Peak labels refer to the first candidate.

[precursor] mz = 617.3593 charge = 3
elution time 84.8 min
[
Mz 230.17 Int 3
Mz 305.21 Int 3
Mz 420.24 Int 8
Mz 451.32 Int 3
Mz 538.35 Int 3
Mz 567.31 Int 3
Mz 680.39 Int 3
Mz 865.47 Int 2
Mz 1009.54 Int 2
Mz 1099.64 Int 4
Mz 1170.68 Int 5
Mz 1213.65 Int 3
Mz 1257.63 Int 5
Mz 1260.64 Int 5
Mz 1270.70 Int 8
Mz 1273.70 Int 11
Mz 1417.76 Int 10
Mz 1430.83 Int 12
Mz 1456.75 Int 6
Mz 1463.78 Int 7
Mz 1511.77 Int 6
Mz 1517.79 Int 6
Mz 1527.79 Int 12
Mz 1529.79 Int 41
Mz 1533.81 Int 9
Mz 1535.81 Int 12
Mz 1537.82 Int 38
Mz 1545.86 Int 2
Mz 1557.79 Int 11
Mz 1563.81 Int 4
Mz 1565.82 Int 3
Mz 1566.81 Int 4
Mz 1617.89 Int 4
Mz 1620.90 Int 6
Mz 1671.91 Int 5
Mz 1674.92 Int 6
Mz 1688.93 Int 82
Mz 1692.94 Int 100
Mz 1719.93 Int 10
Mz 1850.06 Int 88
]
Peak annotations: -
Proposed peptide: no confident match
Precursor neutral mass: 1849.056 Da

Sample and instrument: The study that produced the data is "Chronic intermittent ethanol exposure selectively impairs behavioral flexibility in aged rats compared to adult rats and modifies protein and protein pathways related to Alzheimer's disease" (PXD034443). The sample originates from Rattus norvegicus. Sample conditions: material: hippocampus; time: aged (70 weeks old at start); tmt mix: ethanol gavage and water gavage rats; fraction: 15. The proteins had been digested by trypsin. Source instrument: Q Exactive HF.